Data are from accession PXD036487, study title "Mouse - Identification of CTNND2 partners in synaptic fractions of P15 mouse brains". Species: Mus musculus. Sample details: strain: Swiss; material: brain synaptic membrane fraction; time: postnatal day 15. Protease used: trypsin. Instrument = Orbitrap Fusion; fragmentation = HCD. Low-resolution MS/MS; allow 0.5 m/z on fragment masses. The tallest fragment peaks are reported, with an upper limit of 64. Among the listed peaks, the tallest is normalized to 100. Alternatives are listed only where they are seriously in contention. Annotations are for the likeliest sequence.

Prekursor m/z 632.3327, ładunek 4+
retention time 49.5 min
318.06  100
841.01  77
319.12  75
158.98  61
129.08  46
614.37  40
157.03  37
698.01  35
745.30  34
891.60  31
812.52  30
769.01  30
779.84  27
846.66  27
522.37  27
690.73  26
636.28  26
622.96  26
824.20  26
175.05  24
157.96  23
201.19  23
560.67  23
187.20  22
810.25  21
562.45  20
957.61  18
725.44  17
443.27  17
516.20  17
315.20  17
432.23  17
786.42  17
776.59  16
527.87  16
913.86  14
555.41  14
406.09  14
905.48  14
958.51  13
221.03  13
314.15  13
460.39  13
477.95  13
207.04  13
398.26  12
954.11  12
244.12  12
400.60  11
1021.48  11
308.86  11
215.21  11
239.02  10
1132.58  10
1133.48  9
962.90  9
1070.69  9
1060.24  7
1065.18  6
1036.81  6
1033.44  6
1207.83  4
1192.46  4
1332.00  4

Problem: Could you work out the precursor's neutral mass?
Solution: 2525.302 Da, where the mass equals 4 times (m/z − 1.00728).

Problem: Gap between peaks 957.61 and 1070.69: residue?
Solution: The gap equals 113.08 and corresponds to leucine or isoleucine (L/I), which has a residue mass of 113.08.

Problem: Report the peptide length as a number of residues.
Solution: 22 residues long.

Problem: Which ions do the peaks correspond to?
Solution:
841.01 → y15^2
129.08 → y1-H2O
614.37 → b5
745.30 → b6
891.60 → y16^2
812.52 → y14^2
769.01 → y13^2
957.61 → y8
725.44 → y12^2
432.23 → y3
776.59 → b14-H2O^2
958.51 → y8+i
398.26 → b3
308.86 → y5^2
1070.69 → y9
1065.18 → y19^2
1207.83 → y10

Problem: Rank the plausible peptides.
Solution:
* LRQTDMTGSSQNHLLLDALREK (firm)